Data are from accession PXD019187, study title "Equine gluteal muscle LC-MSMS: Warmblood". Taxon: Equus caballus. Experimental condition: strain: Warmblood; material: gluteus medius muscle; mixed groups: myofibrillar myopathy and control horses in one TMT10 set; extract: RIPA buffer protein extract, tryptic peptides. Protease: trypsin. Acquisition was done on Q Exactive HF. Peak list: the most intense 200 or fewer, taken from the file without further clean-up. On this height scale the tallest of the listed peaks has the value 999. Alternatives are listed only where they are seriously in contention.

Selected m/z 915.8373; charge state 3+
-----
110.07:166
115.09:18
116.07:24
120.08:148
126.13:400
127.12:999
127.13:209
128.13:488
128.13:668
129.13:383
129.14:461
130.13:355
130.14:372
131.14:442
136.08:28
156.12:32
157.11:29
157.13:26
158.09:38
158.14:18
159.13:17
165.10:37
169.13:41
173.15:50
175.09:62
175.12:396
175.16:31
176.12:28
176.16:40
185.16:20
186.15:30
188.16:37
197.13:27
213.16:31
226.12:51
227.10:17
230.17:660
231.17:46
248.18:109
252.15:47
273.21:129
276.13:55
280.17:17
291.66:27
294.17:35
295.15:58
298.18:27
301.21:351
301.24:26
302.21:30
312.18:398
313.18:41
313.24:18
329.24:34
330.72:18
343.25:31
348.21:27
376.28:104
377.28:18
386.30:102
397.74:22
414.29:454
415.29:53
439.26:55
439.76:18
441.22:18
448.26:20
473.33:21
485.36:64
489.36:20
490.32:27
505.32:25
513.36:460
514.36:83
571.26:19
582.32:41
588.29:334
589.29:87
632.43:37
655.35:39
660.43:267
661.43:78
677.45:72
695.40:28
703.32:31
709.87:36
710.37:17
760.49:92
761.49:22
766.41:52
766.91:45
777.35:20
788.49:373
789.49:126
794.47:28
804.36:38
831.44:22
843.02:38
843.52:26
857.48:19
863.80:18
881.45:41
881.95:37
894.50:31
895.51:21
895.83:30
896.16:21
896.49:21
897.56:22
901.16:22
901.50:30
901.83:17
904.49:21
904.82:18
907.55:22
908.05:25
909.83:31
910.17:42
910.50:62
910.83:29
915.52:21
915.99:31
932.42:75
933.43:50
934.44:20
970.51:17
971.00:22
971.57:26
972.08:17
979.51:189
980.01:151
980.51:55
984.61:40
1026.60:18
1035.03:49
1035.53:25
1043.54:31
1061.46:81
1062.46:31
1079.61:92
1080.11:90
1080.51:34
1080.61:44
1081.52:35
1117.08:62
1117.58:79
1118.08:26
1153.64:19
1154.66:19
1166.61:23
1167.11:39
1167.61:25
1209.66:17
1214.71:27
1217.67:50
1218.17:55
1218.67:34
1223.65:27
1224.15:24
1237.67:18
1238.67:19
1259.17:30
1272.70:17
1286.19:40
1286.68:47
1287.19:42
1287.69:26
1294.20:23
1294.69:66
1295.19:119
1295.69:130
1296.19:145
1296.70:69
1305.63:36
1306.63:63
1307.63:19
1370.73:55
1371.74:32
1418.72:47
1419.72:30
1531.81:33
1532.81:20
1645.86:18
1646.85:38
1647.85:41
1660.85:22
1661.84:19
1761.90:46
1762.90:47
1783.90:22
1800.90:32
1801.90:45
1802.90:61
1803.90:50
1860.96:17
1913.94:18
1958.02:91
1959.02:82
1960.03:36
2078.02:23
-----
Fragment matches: 175.12 y1 +R; 312.18 y2 +H; 441.22 y3 +E; 588.29 y4 +F; 703.32 y5 +D; 804.36 y6 +T; 932.42 y7 +Q; 1061.46 y8 +E; 1418.72 y9 +K[TMT6plex]; 709.87 y9^2; 1531.81 y10 +L; 766.41 y10^2; 1660.85 y11 +E; 1761.90 y12 +T; 881.45 y12^2; 1860.96 y13 +V; 1958.02 y14 +P; 979.51 y14^2; 1043.54 y15^2 +Q; 1117.08 y16^2 +F; 1166.61 y17^2 +V; 301.21 b1 +[TMT6plex]-A; 414.29 b2 +L; 513.36 b3 +V; 660.43 b4 +F; 788.49 b5 +Q; 984.61 b7 +PV; 1214.71 b9 +TE; 843.02 b11^2 +LK[TMT6plex]; 907.55 b12^2 +E; 971.57 b13^2 +Q; 1079.61 b15^2 +TD; 1217.67 b17^2 +FE; 1286.19 b18^2 +H; 157.11 y1-18; 158.09 y1-17; 294.17 y2-18; 295.15 y2-17; 571.26 y4-17; 970.51 y14-18^2; 1035.03 y15-17^2; 273.21 a1; 386.30 a2; 485.36 a3; 632.43 a4; 760.49 a5; 909.83 prec-18^3; 169.13 internal-PV-28; 185.16 internal-LV-28; 197.13 internal-PV; 213.16 internal-LV; 226.12 internal-QP; 276.13 internal-FQ; 280.17 internal-PVT-18; 298.18 internal-PVT; 897.56 internal-PVTELK[TMT6plex]; 110.07 immonium H; 120.08 immonium F; 230.17 cleaved tag; 126.13 reporter; 127.12 reporter; 127.13 reporter; 128.13 reporter; 128.13 reporter; 129.13 reporter; 129.14 reporter; 130.13 reporter; 130.14 reporter; 131.14 reporter; 176.12 y1 iso1; 231.17 cleaved tag iso1; 302.21 b1 iso1; 313.18 y2 iso1; 415.29 b2 iso1; 514.36 b3 iso1; 589.29 y4 iso1; 661.43 b4 iso1; 710.37 y9^2 iso1; 761.49 a5 iso1; 766.91 y10^2 iso1; 789.49 b5 iso1; 843.52 b11^2 iso1; 881.95 y12^2 iso1; 908.05 b12^2 iso1; 910.17 prec-18^3 iso1; 910.50 prec-18^3 iso2; 910.83 prec-18^3 iso3; 933.43 y7 iso1; 934.44 y7 iso2; 971.00 y14-18^2 iso1; 972.08 b13^2 iso1; 980.01 y14^2 iso1; 980.51 y14^2 iso2; 1035.53 y15-17^2 iso1; 1062.46 y8 iso1; 1080.11 b15^2 iso1; 1080.61 b15^2 iso2; 1117.58 y16^2 iso1; 1118.08 y16^2 iso2; 1167.11 y17^2 iso1; 1167.61 y17^2 iso2; 1218.17 b17^2 iso1; 1218.67 b17^2 iso2; 1286.68 b18^2 iso1; 1287.19 b18^2 iso2; 1287.69 b18^2 iso3; 1419.72 y9 iso1; 1532.81 y10 iso1; 1661.84 y11 iso1; 1762.90 y12 iso1; 1959.02 y14 iso1; 1960.03 y14 iso2
Leading candidate: [TMT6plex]-ALVFQPVTELK[TMT6plex]EQTDFEHR (99%)
Mods: a TMT 6/10/11-plex tag on the N-terminus and a TMT 6/10/11-plex tag on K11
Molecular formula: C119[13C]8H199N29[15N]2O36
Theoretical neutral mass: 2744.4903 Da
Precursor mass error: -0.1 ppm
Intensity explained: 81%
Bond coverage: 18 of 18
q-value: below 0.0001
Protein: ATP-dependent 6-phosphofructokinase, muscle type (PFKM, Q867C9)
Residues: 717-735
Organism: Equus caballus
Measured neutral mass: 2744.490 Da